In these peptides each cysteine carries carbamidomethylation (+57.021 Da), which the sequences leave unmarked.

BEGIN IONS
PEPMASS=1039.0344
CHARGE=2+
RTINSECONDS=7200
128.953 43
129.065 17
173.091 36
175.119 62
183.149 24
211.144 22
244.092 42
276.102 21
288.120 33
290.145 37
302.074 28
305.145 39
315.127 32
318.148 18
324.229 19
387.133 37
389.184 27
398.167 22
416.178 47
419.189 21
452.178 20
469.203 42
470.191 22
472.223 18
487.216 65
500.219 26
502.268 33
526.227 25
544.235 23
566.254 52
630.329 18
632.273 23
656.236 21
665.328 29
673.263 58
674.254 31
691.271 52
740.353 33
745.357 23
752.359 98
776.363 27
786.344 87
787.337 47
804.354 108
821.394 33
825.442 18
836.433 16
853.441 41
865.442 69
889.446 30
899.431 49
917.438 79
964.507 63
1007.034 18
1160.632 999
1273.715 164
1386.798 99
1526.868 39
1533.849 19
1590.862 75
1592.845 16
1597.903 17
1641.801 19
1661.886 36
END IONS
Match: TADQAGM[Oxidation]LIPVVISVFEDR
Estimated probability: 99%
Mods: oxidation on M7
Molecular formula: C91H149N23O30S
Calculated mass: 2076.0561 Da
Explained intensity: 88%
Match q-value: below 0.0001
From protein: Large ribosomal subunit protein uL11 (rplK, A0A3S6QMM6)
Residues: 46-64
Taxon: Liquorilactobacillus hordei
Measured neutral mass: 2076.054 Da
Order not shown by the fragments: T1-A2, P10-V11
Peak identities:
m/z 1160.632: y10
m/z 1273.715: y11
m/z 804.354: b8
m/z 1386.798: y12
m/z 752.359: y6
m/z 786.344: b8-H2O
m/z 917.438: b9
m/z 1590.862: y14
m/z 865.442: y7
m/z 487.216: b5
m/z 964.507: y8
m/z 175.119: y1
m/z 673.263: b7-H2O
m/z 691.271: b7
m/z 566.254: y4
m/z 899.431: b9-H2O
m/z 416.178: b4
m/z 787.337: b8-NH3
m/z 469.203: b5-H2O
m/z 244.092: int DQ
m/z 853.441: b9-CH4SO
m/z 1526.868: y14-CH4SO
m/z 290.145: y2
m/z 173.091: b2
m/z 1661.886: y15
m/z 740.353: b8-CH4SO
m/z 288.120: b3
m/z 315.127: int ADQ
m/z 674.254: b7-NH3
m/z 889.446: a9
m/z 665.328: y5
m/z 389.184: int AGM[Oxidation]L
m/z 776.363: a8
m/z 526.227: b6-H2O
m/z 183.149: int IP-CO
m/z 544.235: b6
m/z 211.144: int IP
m/z 470.191: b5-NH3
m/z 398.167: b4-H2O
m/z 276.102: int AGM[Oxidation]
m/z 419.189: y3
m/z 1533.849: y13
m/z 324.229: int LIP
m/z 318.148: int GM[Oxidation]L
m/z 1007.034: precursor-CH4SO^2+
m/z 129.065: int AG
m/z 1597.903: y15-CH4SO

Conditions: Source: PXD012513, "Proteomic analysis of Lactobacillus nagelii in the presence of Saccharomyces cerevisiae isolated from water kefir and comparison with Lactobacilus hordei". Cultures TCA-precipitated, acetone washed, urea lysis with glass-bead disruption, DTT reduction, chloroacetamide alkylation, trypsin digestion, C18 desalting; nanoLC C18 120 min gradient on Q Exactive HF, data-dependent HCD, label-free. The sample: organism: Liquorilactobacillus hordei; strain: TMW 1.1822; material: whole culture cells; treatment: none (single culture); time: 10 hour; medium: water kefir medium. Digestion protease: trypsin. Fragment spectra were generated by HCD and measured on Q Exactive HF.